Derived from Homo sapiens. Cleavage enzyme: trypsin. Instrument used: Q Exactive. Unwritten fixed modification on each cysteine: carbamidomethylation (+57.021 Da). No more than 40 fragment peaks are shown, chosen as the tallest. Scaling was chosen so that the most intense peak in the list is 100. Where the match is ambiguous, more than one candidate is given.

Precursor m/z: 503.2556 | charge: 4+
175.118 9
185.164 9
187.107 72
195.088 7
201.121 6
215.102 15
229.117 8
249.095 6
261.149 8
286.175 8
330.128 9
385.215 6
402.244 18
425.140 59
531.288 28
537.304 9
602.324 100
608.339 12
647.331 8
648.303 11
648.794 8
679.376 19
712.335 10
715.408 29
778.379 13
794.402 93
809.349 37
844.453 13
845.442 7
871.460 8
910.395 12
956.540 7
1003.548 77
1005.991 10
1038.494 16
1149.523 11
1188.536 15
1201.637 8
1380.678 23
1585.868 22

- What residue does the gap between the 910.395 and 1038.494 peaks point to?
  Observed 128.099, residue mass 128.095, matched to lysine (K).

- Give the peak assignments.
  175.118 (y1); 195.088 (b2); 201.121 (internal DL-CO); 229.117 (internal DL); 385.215 (y3-NH3); 402.244 (y3); 425.140 (b4); 531.288 (y4); 602.324 (y5); 648.303 (b11²⁺); 715.408 (y6); 809.349 (b7); 844.453 (y7); 910.395 (b8); 1038.494 (b9); 1149.523 (b10-NH3); 1201.637 (y10); 1585.868 (y13)

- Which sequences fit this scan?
  HGDDLRN(+0.98)TKQEIAEINR, high

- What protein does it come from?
  Keratin, type II cytoskeletal 6A (KRT6A, P02538), residues 370 to 386 (not unique: other genes encoding it, 2).

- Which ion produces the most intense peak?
  m/z 602.324 corresponds to y5, i.e. the last 5 residues (AEINR), charge 1+.